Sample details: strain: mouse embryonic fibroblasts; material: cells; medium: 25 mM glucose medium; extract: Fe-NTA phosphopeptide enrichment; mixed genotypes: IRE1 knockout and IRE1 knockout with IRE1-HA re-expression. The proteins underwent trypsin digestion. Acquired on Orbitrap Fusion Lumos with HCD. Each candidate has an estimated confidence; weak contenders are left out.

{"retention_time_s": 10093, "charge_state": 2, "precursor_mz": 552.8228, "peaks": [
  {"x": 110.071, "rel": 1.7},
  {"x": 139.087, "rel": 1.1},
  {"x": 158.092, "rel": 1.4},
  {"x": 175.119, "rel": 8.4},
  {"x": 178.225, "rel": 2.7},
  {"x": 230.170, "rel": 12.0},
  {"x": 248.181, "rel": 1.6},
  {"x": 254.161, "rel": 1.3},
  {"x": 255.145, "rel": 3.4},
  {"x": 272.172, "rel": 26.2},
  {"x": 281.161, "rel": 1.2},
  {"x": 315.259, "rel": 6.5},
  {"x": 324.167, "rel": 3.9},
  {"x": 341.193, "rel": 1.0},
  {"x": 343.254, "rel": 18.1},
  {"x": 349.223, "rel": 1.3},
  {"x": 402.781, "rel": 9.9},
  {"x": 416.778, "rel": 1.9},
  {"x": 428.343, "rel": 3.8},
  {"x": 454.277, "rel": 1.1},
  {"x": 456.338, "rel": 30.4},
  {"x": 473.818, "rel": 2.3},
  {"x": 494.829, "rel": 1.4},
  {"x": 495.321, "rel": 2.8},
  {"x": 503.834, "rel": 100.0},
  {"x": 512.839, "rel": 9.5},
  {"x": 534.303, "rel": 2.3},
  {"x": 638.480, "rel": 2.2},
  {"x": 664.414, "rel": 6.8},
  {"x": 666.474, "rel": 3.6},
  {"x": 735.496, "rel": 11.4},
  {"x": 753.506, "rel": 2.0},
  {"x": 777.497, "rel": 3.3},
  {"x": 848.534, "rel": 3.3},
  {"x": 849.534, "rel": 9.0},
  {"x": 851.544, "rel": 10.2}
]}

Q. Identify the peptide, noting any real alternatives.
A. (+229.16)-LLPLS(+79.97)PR
P(correct): 99%
Other candidates: none close

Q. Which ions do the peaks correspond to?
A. y1-NH3 158.092, y1 175.119, intact tag 230.170, y2-H2O 254.161, y2-NH3 255.145, y2 272.172, a1 315.259, y3-H3PO4 341.193, b1 343.254, a2 428.343, y4-H3PO4 454.277, b2 456.338, prec-H3PO4++ 503.834, a4 638.480, y6-H3PO4 664.414, b4 666.474, b5-H3PO4 735.496

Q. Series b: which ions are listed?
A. b1, b2 and b4.

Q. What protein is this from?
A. Cell division control protein 6 homolog (Cdc6, O89033), residues 51 to 57.

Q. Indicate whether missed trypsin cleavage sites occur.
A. None were missed.